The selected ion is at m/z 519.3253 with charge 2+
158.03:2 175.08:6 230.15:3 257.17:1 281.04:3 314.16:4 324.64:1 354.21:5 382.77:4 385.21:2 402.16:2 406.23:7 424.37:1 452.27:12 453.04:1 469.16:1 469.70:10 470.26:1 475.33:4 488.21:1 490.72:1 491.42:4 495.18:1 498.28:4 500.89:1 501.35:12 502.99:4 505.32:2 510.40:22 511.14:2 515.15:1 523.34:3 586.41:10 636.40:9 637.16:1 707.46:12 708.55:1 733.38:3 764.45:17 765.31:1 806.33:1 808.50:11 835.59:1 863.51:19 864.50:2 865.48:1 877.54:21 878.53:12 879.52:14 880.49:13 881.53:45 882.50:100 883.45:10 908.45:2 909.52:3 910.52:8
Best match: [+304.2071]-FALAGVR
ID confidence: firm, 99%
Other contenders: nothing close
Modifications: a TMTpro tag on the N-terminus | Calculated monoisotopic mass: 1036.6354 Da | Organism: Streptomyces formicae
What each peak is: y1 (175.08), y3-NH3 (314.16), y4-NH3 (385.21), b1 (452.27), y5-NH3 (498.28), parent-H2O 2+ (510.40), b2 (523.34), y6 (586.41), b3 (636.40), b4 (707.46), b4 iso1 (708.55), b5 (764.45), b5 iso1 (765.31), b6 (863.51), b6 iso1 (864.50)

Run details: Organism(s): Streptomyces formicae. Sample conditions: material: whole-cell biomass; medium: SFM agar; time: 5 days growth. Enzymatic digestion was performed using trypsin. Instrument: Orbitrap Eclipse (fragmentation by CID). Fragments were measured at unit resolution, so match them within 0.5 m/z.